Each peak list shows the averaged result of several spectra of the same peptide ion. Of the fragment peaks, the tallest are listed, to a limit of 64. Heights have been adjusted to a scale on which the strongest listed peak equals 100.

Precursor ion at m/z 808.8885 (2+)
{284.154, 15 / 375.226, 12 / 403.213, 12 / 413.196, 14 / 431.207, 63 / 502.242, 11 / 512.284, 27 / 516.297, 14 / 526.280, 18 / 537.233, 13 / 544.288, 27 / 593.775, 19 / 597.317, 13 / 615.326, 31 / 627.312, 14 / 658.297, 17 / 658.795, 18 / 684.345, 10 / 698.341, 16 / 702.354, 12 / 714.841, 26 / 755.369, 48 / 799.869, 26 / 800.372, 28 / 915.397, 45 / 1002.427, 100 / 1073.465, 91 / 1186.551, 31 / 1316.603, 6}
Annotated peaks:
  375.226 y3
  512.284 y4
  627.312 y5
  698.341 y6
  755.369 y7
  915.397 y8
  1002.427 y9
  1073.465 y10
  537.233 y10^2
  1186.551 y11
  593.775 y11^2
  658.297 y12^2
  714.841 y13^2
  431.207 b4
  544.288 b5
  615.326 b6
  702.354 b7
  284.154 b3-18
  413.196 b4-18
  526.280 b5-18
  597.317 b6-18
  684.345 b7-18
  403.213 a4
  516.297 a5
  799.869 precursor-18^2
  800.372 precursor-17^2
  658.795 y12^2 isotope
Likeliest peptide: STLELASC[Carbamidomethyl]GADHTVR - 0.99
Mods: carbamidomethylation on C8
Chemical formula: C65H109N21O25S
Calculated mass: 1615.7624 Da
Bonds covered: 11 of 14
Order not fixed by the main ion series: S1-T2, T13-R15

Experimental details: The sample was prepared from Zea mays. MS/MS fragmentation: CID.